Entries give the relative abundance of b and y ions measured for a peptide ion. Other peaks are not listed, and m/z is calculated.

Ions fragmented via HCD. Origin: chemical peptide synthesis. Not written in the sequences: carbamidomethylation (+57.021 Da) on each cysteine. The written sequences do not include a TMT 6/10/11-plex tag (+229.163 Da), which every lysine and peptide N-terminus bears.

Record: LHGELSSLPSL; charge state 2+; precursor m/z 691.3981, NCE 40
110.071 8 imm H
132.102 8 y1
219.134 50 y2
316.187 100 y3
343.254 41 b1
390.234 51 b5^2+
433.750 9 b6^2+
477.266 12 b7^2+
480.313 45 b2
537.335 21 b3
666.377 84 b4
779.461 29 b5
866.493 28 b6
953.525 26 b7

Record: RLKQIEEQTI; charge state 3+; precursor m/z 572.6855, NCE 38
132.102 41 y1
193.639 5 b1^2+
233.150 47 y2
386.271 3 b1
428.810 8 b3^2+
492.840 16 b4^2+
549.382 9 b5^2+
613.903 53 b6^2+
665.893 3 y9^2+
678.424 100 b7^2+
742.453 98 b8^2+
792.977 16 b9^2+

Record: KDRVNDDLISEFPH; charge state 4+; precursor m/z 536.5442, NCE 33
156.077 100 y1
253.130 61 y2
265.124 3 y4^2+
294.218 3 b1^2+
351.731 4 b2^2+
396.236 16 b6^3+
400.198 7 y3
434.579 98 b7^3+
472.273 35 b8^3+
509.968 18 b9^3+
538.979 31 b10^3+
581.993 27 b11^3+
593.851 7 b6^2+
616.273 17 y5
631.016 5 b12^3+
651.364 58 b7^2+
707.906 57 b8^2+
729.357 4 y6
764.448 19 b9^2+
807.964 13 b10^2+
842.441 3 y7
872.486 34 b11^2+